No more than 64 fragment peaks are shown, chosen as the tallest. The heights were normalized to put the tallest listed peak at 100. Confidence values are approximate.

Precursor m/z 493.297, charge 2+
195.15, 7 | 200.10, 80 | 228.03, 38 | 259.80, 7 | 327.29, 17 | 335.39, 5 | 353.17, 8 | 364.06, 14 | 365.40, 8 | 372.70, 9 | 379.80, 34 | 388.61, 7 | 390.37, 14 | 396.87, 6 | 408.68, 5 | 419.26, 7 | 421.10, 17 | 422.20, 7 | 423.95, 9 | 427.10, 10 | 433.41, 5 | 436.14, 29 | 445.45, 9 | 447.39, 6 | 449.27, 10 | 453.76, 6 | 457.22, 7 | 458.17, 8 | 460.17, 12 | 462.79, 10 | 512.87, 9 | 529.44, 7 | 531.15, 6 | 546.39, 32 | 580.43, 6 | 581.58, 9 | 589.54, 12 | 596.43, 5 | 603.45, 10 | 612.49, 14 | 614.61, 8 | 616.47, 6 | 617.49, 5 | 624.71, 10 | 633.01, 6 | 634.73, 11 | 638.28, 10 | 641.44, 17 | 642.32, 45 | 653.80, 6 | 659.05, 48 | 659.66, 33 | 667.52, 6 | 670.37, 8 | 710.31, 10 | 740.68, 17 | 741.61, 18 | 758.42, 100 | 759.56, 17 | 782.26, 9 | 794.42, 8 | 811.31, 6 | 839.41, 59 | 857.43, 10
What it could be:
1. (cam)-GLVLRNEK [highly likely]
PTMs: carbamidomethylation on the N-terminus
Chemical formula: C42H76N14O13
Theoretical neutral mass: 984.5716 Da
Matched intensity: 47%
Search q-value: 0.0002
Observed mass: 984.579 Da
Residues the ladder does not order: G1-L2
Assignments:
390.37,y3+
546.39,y4+
659.66,y5+
758.42,y6+
379.80,y6++
228.03,b2+
327.29,b3+
596.43,b5+
710.31,b6+
839.41,b7+
529.44,y4-NH3+
641.44,y5-H2O+
200.10,a2+
759.56,y6+ 13C

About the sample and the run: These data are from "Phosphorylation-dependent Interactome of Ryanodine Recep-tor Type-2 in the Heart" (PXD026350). The sample is from Mus musculus. Experimental condition: material: heart ventricle lysate. Digest: trypsin. Fragmentation by CID; spectra measured on LTQ Orbitrap Discovery. The fragment scans are low resolution (about ±0.5 m/z).